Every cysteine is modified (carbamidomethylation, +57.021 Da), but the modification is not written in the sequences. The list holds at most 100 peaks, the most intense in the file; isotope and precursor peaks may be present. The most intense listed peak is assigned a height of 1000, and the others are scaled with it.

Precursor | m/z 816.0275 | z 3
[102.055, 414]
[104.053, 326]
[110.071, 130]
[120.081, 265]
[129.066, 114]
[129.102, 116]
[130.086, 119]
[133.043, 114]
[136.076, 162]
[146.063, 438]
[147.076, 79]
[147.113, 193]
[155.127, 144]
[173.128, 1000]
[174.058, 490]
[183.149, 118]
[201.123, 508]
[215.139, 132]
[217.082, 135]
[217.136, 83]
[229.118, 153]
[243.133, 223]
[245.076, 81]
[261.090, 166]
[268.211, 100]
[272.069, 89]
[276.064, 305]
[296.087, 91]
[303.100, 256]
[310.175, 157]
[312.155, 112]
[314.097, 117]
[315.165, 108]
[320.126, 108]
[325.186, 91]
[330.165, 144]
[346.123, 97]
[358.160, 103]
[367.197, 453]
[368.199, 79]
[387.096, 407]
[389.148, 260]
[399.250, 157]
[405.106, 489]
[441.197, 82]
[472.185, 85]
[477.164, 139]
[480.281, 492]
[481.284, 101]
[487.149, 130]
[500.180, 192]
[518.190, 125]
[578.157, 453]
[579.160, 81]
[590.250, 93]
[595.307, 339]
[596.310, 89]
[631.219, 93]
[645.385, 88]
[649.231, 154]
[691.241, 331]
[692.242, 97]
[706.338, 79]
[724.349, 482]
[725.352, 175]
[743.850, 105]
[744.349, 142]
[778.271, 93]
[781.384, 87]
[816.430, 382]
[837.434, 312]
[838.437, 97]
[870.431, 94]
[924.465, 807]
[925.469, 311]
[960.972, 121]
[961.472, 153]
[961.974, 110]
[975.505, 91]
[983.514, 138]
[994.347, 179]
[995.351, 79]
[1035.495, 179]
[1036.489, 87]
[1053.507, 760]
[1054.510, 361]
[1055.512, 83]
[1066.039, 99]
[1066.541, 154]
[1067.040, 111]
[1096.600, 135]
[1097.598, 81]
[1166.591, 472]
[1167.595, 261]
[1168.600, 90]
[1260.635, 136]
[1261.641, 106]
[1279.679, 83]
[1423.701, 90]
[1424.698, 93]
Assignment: [Acetyl]-MECDLMETDILESLEDLGYK [very strong]
Modified residues: acetylation on the N-terminus
Error: -1.3 ppm
Share of listed intensity explained: 73%
Protein match: Protein FAM98A (FAM98A, Q8NCA5)
Observed mass: 2445.061 Da
Peaks accounted for: immonium E 102.06; immonium M 104.05; y1-H2O 129.10; y1-NH3 130.09; immonium C(cam) 133.04; immonium Y 136.08; a1 146.06; y2-NH3++ 147.08; y1 147.11; SL-CO internal 173.13; b1 174.06; SL internal 201.12; LE-CO internal 215.14; TD internal 217.08; DL internal 229.12; LE internal 243.13; ED internal 245.08; ME internal 261.09; CD internal 276.06; b2 303.10; y2 310.18; TDI-H2O internal 312.16; TDI internal 330.17; ETD internal 346.12; LED internal 358.16; y3 367.20; y3 M+1 368.20; ECD-H2O internal 387.10; CDL internal 389.15; ECD internal 405.11; METD internal 477.16; y4 480.28; y4 M+1 481.28; ECDL internal 518.19; b4 578.16; b4 M+1 579.16; y5 595.31; y5 M+1 596.31; b5 691.24; b5 M+1 692.24; y6-H2O 706.34; y6 724.35; y6 M+1 725.35; y7 837.43; y7 M+1 838.44; y8 924.47; y8 M+1 925.47; y9-H2O 1035.50; y9 1053.51; y9 M+1 1054.51; y9 M+2 1055.51; y10 1166.59; y10 M+1 1167.60; y10 M+2 1168.60; y11 1279.68

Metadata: Origin (species): Homo sapiens. The sample: strain: HEK293; material: cells; extract: total proteome; method: SILAC labelling; fraction: 01. Protease: trypsin. MS/MS fragmentation: HCD.